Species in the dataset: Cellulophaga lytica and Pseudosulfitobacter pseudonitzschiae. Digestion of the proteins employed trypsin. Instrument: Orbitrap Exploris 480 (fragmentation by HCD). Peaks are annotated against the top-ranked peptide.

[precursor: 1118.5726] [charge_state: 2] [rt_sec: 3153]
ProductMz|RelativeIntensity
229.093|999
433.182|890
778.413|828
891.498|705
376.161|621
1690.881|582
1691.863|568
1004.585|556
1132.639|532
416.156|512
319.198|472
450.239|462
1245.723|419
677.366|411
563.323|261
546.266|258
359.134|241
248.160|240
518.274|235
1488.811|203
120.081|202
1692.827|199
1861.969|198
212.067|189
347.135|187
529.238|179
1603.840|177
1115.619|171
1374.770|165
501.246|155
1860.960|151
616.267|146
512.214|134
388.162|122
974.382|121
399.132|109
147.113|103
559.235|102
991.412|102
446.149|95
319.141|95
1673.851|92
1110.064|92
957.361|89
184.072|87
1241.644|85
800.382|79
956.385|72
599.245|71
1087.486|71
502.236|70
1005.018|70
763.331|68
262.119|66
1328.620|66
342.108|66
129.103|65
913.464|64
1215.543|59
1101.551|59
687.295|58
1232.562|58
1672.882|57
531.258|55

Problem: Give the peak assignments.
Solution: 147.11 [y1 +K] | 248.16 [y2 +T] | 319.20 [y3 +A] | 450.24 [y4 +M] | 563.32 [y5 +L] | 677.37 [y6 +N] | 778.41 [y7 +T] | 891.50 [y8 +L] | 1004.59 [y9 +L] | 1132.64 [y10 +Q] | 1245.72 [y11 +L] | 1374.77 [y12 +E] | 1488.81 [y13 +N] | 1603.84 [y14 +D] | 1690.88 [y15 +S] | 1860.96 [y17 +GI] | 229.09 [b2 +NN] | 376.16 [b3 +F] | 433.18 [b4 +G] | 546.27 [b5 +I] | 991.41 [b9] | 1232.56 [b11 +LQ] | 129.10 [y1-H2O] | 1115.62 [y10-NH3] | 1673.85 [y15-NH3] | 212.07 [b2-NH3] | 359.13 [b3-NH3] | 416.16 [b4-NH3] | 529.24 [b5-NH3] | 616.27 [b6-NH3] | 974.38 [b9-NH3] | 1328.62 [b12-NH3] | 518.27 [a5] | 1110.06 [precursor-NH3 2+] | 262.12 [int NF] | 319.14 [int NFG] | 446.15 [int SDNE] | 120.08 [immonium F] | 1861.97 [y17 isotope]

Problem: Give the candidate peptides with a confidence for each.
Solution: NNFGISDNELQLLTNLMATK
Probability correct: 99%

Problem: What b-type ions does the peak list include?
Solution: b2, b3, b4, b5, b9 and b11.

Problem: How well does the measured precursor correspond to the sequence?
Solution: By calculation the m/z is 1118.5675, which means an error of +4.5 ppm.

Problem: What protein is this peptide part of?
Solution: beta-N-acetylhexosaminidase (Celly_0240, F0RH37, Cellulophaga lytica), residues 498 to 517.

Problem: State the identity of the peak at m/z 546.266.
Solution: m/z 546.266 is assigned as b5, that is, the first 5 residues (NNFGI), charge 1+.